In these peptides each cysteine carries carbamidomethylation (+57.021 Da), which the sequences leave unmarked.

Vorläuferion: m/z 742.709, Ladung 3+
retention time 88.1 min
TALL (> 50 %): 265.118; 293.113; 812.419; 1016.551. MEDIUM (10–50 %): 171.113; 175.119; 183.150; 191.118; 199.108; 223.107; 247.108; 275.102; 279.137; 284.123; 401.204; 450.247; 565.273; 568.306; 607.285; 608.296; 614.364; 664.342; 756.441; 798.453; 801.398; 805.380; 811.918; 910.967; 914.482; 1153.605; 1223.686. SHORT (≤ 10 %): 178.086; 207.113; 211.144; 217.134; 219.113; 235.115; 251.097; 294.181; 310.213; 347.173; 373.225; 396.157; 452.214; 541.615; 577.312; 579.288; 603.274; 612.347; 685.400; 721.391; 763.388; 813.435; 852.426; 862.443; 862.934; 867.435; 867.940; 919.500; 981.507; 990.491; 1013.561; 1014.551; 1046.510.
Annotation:
| m/z | ion |
|---|---|
| 175.119 | y(1) |
| 614.364 | y(6) |
| 685.400 | y(7) |
| 756.441 | y(8) |
| 919.500 | y(9) |
| 1016.551 | y(10) |
| 1153.605 | y(11) |
| 577.312 | y(11)^2+ |
| 763.388 | y(15)^2+ |
| 811.918 | y(16)^2+ |
| 862.443 | y(17)^2+ |
| 910.967 | y(18)^2+ |
| 293.113 | b(2) |
| 568.306 | y(11)-18^2+ |
| 275.102 | b(2)-18 |
| 265.118 | a(2) |
| 171.113 | internal PT-28 |
| 183.150 | internal LP-28 |
| 199.108 | internal PT |
| 211.144 | internal LP |
| 284.123 | internal PAD |
| 607.285 | internal PADSVH |
| 812.419 | y(16)^2+ isotope |
Peptide matches:
1. EYLPTPADSVHPYAAPALASR (firm, 99%)
Chemical formula: C101H152N26O31
Theoretical neutral mass: 2225.1117 Da
Bond coverage: 12 of 20
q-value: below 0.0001
Protein match: Esterase/lipase/thioesterase (llpE, Q1LDP6)
Species: Cupriavidus metallidurans
Observed mass: 2225.105 Da
Residues whose order the peaks leave open: E1-Y2, A7-V10, P16-S20

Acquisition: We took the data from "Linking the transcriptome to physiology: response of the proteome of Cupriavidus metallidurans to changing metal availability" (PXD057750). Species: Cupriavidus metallidurans CH34. Conditions of this sample: medium: Tris-buffered mineral salt medium with sodium gluconate. The digestion used trypsin. Instrument and fragmentation method: Orbitrap Exploris 480, HCD.